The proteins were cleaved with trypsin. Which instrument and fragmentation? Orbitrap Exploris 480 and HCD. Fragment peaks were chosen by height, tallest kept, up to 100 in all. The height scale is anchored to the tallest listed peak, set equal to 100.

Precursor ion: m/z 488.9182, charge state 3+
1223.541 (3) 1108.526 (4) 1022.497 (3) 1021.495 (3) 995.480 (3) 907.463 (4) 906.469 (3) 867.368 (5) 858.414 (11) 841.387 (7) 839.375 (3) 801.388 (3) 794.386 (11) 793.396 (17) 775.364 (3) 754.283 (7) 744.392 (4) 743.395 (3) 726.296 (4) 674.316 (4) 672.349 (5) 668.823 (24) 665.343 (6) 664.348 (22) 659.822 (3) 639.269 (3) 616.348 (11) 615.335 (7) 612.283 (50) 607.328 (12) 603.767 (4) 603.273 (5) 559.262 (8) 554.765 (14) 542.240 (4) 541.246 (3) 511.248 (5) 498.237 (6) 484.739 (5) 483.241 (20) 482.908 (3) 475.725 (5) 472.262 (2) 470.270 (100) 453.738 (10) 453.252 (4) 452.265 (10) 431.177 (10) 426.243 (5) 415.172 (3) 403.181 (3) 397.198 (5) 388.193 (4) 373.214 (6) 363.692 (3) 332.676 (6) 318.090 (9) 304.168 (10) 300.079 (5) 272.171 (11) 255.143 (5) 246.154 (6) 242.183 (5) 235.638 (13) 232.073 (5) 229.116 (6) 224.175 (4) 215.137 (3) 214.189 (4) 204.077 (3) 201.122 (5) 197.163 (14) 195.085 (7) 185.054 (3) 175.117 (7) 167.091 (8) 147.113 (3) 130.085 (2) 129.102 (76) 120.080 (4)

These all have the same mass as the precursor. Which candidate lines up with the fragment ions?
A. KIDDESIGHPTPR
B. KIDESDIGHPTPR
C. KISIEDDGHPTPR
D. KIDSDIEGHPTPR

(D)

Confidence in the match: 0.99
Peak annotations: 470.270 = y4, 612.283 = y11++, 668.823 = y12++, 664.348 = y6, 483.241 = parent-NH3+++, 793.396 = y7, 554.765 = y10++, 235.638 = y4++, 607.328 = y5, 858.414 = b8, 272.171 = y2, 304.168 = y5++, 452.265 = y4-H2O, 453.738 = y8++, 318.090 = int DSD, 559.262 = b5, 167.091 = int GH-CO, 195.085 = int GH, 841.387 = b8-NH3, 175.117 = y1, 498.237 = b9++, 229.116 = int ID, 332.676 = y6++, 373.214 = y3, 672.349 = b6, 511.248 = y9++, 397.198 = y7++, 201.122 = int ID-CO, 300.079 = int DSD-H2O, 255.143 = y2-NH3, 242.183 = b2, 603.273 = y11-H2O++, 603.767 = y11-NH3++, 224.175 = b2-H2O, 214.189 = a2, 542.240 = b5-NH3, 388.193 = y7-H2O++, 1108.526 = y10, 1223.541 = y11, 659.822 = y12-H2O++, 1022.497 = y9 isotope, 906.469 = y8, 995.480 = b9, 482.908 = parent-H2O+++, 1021.495 = y9, 801.388 = b7, 775.364 = y7-H2O, 541.246 = b5-H2O